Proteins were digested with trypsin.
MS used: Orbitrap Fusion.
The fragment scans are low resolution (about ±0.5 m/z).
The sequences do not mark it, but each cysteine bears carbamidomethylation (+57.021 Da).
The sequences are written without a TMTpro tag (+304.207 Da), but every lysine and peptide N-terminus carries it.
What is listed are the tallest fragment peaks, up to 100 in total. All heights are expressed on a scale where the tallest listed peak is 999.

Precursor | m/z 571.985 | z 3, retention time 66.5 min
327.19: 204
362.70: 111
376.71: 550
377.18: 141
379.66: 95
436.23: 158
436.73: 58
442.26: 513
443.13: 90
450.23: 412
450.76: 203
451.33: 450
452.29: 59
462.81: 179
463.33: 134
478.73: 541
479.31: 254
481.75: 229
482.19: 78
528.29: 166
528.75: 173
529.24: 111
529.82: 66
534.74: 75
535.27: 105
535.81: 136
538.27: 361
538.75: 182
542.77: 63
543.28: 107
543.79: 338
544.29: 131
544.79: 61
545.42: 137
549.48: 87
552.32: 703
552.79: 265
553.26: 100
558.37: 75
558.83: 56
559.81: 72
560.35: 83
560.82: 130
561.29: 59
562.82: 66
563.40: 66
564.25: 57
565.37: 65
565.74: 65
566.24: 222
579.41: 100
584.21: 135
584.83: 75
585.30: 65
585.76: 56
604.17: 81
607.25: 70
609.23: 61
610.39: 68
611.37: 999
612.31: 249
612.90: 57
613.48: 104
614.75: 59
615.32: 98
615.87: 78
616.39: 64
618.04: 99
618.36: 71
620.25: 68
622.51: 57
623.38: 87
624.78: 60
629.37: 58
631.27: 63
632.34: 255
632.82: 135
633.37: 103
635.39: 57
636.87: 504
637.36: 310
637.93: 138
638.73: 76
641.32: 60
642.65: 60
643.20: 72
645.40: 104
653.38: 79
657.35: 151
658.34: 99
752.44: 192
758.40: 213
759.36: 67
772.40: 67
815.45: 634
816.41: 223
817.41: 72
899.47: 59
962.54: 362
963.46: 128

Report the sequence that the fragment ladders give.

Given a precursor m/z of 571.985 and a charge of 3+, the neutral mass equals 1712.933 Da.

Here is the y series, read from the C-terminus and starting from water plus a proton (19.018):
y1 451.33: +432.31 = K(+304.21)
y2 611.37: +160.04 = C(+57.02)
y3 758.40: +147.03 = F
y4 815.45: +57.05 = G
y5 962.54: +147.09 = F
The last y ion falls 751.40 short of MH+, which corresponds to a gap, not read here

b ladder, read from the N-terminal end, beginning with a proton (1.007):
b1 442.26: +441.25 = H with the terminal +304.21
b3 653.38: +211.12 = a gap that could be N + P
b4 752.44: +99.06 = V
b5 899.47: +147.03 = F

Reading, N- to C-terminus: H[211.12]VFGFCK (unresolved stretches are given as masses).

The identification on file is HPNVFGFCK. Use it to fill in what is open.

Gap 211.12 -> PN (211.096)
Its calculated mass is 1712.932 Da, and the precursor gives 1712.933.

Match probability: 99%
Peaks accounted for: b3++ at 327.19; b4++ at 376.71; b1 at 442.26; b1 iso1 at 443.13; b5++ at 450.23; y1 at 451.33; y1 iso1 at 452.29; b6++ at 478.73; y5++ at 481.75; b7++ at 552.32; parent-H2O+++ at 566.24; y2 at 611.37; y2 iso1 at 612.31; b8++ at 632.34; b3-H2O at 635.39; y8++ at 636.87; b3 at 653.38; b4 at 752.44; y3 at 758.40; y3 iso1 at 759.36; y4 at 815.45; y4 iso1 at 816.41; b5 at 899.47; y5 at 962.54; y5 iso1 at 963.46